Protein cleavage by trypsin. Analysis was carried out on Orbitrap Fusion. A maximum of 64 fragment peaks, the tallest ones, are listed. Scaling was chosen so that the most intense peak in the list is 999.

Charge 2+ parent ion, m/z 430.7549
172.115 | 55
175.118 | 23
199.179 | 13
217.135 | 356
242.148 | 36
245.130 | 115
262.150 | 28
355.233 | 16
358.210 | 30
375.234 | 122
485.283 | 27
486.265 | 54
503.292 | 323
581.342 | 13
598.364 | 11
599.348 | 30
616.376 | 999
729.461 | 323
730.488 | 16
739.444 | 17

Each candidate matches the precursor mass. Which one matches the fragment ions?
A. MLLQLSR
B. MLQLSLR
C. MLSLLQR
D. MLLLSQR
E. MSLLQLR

Select A (MLLQLSR). b and y ions with a match: 10 for A, 6 for B, 4 for C, 6 for D and 2 for E.

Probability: 99%
Fragment assignments: 175.12 -> y1; 217.14 -> a2; 242.15 -> LQ internal; 245.13 -> b2; 262.15 -> y2; 355.23 -> LLQ internal; 358.21 -> b3; 375.23 -> y3; 485.28 -> y4-H2O; 486.27 -> b4; 503.29 -> y4; 581.34 -> b5-H2O; 598.36 -> y5-H2O; 599.35 -> b5; 616.38 -> y5; 729.46 -> y6